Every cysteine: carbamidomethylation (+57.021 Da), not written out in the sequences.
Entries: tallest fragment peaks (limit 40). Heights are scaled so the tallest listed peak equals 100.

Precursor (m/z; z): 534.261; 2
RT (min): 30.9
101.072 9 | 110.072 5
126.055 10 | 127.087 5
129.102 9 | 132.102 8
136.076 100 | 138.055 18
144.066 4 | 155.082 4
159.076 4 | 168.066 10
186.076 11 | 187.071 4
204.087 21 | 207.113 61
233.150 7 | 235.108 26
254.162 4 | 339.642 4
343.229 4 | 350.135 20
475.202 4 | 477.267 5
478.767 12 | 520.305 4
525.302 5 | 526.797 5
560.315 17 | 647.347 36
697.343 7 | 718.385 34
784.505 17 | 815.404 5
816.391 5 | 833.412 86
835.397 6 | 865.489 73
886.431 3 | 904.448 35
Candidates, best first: {"YADASGRNTL": "99%"}
Modified residues: none; Calculated mass: 1066.5043 Da; Bond coverage: 7 of 9; Protein: Myotubularin-related protein 5 (SBF1, O95248); Protein's organism: Homo sapiens; Precursor neutral mass: 1066.507 Da
Fragment matches:
101.072 9 unknown | 110.072 5 unknown
126.055 10 unknown | 127.087 5 unknown
129.102 9 unknown | 132.102 8 y1
136.076 100 Y immonium | 138.055 18 unknown
144.066 4 unknown | 155.082 4 unknown
159.076 4 int. AS | 168.066 10 unknown
186.076 11 unknown | 187.071 4 int. AD
204.087 21 unknown | 207.113 61 a2
233.150 7 y2 | 235.108 26 b2
254.162 4 unknown | 339.642 4 unknown
343.229 4 unknown | 350.135 20 b3
475.202 4 unknown | 477.267 5 unknown
478.767 12 unknown | 520.305 4 unknown
525.302 5 unknown | 526.797 5 unknown
560.315 17 y5 | 647.347 36 y6
697.343 7 unknown | 718.385 34 y7
784.505 17 unknown | 815.404 5 y8-H2O
816.391 5 y8-NH3 | 833.412 86 y8
835.397 6 unknown | 865.489 73 unknown
886.431 3 y9-H2O | 904.448 35 y9

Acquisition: Organism of origin: Homo sapiens. The sample: strain: JY; material: cells; extract: HLA class I bound peptides (immunoprecipitation); method: Q Exactive. Fragmentation = HCD.